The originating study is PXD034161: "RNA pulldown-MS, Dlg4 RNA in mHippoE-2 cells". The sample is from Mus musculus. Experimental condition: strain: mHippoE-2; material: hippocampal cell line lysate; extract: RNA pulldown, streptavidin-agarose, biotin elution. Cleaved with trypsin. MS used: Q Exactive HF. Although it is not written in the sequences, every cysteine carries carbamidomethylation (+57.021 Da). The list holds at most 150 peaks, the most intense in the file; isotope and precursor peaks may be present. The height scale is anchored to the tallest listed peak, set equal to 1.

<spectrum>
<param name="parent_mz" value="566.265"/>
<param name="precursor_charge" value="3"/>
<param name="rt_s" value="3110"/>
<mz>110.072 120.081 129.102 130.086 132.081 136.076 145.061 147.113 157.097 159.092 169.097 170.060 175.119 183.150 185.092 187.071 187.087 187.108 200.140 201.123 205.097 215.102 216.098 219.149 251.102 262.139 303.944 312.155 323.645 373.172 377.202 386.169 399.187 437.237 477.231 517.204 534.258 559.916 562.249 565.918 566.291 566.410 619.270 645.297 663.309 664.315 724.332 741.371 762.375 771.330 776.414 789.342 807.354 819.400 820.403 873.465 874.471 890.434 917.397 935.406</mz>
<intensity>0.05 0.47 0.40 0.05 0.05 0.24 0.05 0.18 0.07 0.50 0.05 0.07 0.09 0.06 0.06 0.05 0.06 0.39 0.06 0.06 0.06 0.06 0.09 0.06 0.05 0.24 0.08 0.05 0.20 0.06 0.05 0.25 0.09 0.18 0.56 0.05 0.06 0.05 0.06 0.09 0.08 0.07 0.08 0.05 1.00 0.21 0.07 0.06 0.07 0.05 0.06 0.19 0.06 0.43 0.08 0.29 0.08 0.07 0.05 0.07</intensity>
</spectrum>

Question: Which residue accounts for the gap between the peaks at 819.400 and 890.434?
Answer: Gap 71.034: alanine (A), residue mass 71.037.

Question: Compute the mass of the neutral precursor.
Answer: From (m/z − 1.00728) × 3 we get 1695.773 Da.

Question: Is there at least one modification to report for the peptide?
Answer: No, there is none to report.

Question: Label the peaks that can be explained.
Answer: 129.102 [y1-H2O] | 130.086 [y1-NH3] | 136.076 [imm. Y] | 147.113 [y1] | 157.097 [a2] | 159.092 [imm. W] | 185.092 [b2] | 187.087 [y3-NH3²⁺] | 187.108 [internal-VD-CO] | 215.102 [internal-VD] | 216.098 [internal-SQ] | 262.139 [y2] | 312.155 [internal-PVD] | 323.645 [y5-NH3²⁺] | 373.172 [y3-NH3] | 399.187 [b4] | 477.231 [y4] | 517.204 [internal-WSQD] | 534.258 [a5] | 562.249 [b5] | 619.270 [b6] | 645.297 [y5-H2O] | 663.309 [y5] | 664.315 [y5 iso1] | 762.375 [y6] | 789.342 [b8-H2O] | 807.354 [b8] | 819.400 [y7] | 820.403 [y7 iso1] | 890.434 [y8] | 917.397 [b10-H2O] | 935.406 [b10]

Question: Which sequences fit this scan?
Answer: SPVDYGTSAGVWSQDK
Confidence in the match: 99%
Alternatives: n/a